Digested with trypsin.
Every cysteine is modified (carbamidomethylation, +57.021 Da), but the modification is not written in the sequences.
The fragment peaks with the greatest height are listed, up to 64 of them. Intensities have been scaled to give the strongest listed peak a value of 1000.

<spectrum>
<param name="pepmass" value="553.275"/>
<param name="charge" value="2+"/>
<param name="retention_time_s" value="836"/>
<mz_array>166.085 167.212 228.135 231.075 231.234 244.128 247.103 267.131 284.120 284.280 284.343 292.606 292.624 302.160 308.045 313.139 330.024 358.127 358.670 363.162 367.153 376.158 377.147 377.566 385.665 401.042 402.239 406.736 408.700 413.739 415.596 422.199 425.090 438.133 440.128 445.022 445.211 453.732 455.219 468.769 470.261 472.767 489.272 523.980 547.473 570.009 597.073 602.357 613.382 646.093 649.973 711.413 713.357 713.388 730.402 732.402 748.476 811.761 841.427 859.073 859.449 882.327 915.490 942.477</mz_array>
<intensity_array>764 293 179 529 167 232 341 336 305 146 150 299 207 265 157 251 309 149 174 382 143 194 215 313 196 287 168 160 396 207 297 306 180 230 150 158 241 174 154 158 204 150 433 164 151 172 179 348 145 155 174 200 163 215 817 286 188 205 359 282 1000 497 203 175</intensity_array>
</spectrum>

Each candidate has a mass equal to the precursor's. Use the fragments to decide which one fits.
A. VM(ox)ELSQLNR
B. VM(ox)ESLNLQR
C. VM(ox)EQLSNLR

It is C, VM(ox)EQLSNLR. Number of matched b and y ions: 5 for A, 4 for B and 7 for C.

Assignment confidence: 99%
Ion assignments: 247.103 b2 | 358.127 b3-H2O | 376.158 b3 | 402.239 y3 | 489.272 y4 | 602.357 y5 | 713.388 y6-NH3 | 730.402 y6 | 841.427 y7-H2O | 859.449 y7 | 942.477 y8-CH4SO